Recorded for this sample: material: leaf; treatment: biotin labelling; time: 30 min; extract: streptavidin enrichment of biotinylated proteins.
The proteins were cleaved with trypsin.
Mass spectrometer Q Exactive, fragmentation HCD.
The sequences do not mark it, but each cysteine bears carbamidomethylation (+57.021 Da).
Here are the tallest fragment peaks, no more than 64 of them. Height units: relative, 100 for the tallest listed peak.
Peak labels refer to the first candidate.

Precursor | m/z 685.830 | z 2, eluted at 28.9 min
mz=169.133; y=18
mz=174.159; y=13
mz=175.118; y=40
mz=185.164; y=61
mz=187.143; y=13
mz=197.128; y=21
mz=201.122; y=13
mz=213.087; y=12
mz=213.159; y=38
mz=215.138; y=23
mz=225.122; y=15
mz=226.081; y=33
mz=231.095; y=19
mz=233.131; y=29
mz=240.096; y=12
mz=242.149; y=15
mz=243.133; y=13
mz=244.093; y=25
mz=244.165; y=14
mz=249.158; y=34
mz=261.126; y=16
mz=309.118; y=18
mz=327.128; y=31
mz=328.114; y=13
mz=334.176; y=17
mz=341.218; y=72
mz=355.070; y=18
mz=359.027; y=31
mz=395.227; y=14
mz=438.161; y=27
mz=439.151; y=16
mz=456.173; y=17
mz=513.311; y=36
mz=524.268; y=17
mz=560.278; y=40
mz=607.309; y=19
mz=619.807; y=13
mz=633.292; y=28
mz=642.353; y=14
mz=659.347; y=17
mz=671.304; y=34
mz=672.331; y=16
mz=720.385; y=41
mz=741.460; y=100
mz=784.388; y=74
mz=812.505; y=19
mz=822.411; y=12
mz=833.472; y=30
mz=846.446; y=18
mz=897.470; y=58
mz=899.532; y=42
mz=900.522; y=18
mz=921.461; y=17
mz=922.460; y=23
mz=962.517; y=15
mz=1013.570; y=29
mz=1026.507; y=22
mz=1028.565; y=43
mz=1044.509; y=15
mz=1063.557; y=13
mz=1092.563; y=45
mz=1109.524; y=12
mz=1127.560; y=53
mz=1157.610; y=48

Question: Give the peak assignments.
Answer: {"y3+": 395.23, "y4+": 524.27, "y5+": 671.30, "y6+": 784.39, "y7+": 897.47, "y8+": 1026.51, "y9+": 1127.56, "b2+": 244.09, "y5-CH4SO+": 607.31, "y6-CH4SO+": 720.39, "y7-CH4SO+": 833.47, "y8-CH4SO+": 962.52, "y9-CH4SO+": 1063.56, "b2-H2O+": 226.08, "b3-H2O+": 327.13, "b3-NH3+": 328.11, "b4-H2O+": 456.17}

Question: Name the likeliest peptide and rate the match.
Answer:
1) ENTEIIM(+15.99)ETFK, secure, 99%

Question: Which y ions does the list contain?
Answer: y3, y4, y5, y6, y7, y8 and y9.

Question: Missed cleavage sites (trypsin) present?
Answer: Missed cleavages: none.

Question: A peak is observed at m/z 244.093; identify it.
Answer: m/z 244.093 is labelled b2+, which refers to the first 2 residues (EN), charge 1+.